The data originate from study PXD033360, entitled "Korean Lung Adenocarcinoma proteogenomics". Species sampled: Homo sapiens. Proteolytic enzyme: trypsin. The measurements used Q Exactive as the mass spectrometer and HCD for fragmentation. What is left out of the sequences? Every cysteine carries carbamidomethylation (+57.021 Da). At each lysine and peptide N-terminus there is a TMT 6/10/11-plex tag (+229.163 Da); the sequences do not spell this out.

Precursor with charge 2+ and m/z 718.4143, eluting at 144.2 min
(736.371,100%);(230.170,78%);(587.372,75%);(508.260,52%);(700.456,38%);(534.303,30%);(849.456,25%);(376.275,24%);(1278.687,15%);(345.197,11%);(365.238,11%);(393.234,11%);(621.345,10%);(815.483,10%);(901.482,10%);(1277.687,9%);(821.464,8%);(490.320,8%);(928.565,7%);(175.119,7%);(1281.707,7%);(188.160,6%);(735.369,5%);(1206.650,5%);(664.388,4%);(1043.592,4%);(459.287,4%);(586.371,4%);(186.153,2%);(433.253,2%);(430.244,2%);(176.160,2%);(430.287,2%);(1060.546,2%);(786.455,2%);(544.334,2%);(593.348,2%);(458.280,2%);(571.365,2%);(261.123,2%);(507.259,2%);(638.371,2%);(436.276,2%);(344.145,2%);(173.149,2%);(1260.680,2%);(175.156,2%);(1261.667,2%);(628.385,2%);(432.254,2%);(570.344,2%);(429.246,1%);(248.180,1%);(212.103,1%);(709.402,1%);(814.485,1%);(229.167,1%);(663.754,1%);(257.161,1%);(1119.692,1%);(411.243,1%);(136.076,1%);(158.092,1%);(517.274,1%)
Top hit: YDIDLPNK (99%)
Mods: only the fixed ones
Formula: C60[13C]8H108N12[15N]2O19
Monoisotopic mass: 1434.8124 Da
Backbone bonds with an ion: 7 of 7
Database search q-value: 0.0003
Taxon: Homo sapiens
Neutral mass: 1434.814 Da
Order not shown by the fragments: none
Peak labels: {"136.076": "imm. Y", "212.103": "int. PN", "230.170": "tag ion", "344.145": "int. DID", "365.238": "a1", "376.275": "y1", "393.234": "b1", "490.320": "y2", "508.260": "b2", "570.344": "y3-NH3", "587.372": "y3", "593.348": "a3", "621.345": "b3", "700.456": "y4", "709.402": "parent-H2O^2", "736.371": "b4", "815.483": "y5", "821.464": "a5", "849.456": "b5", "928.565": "y6", "1043.592": "y7", "1060.546": "b7"}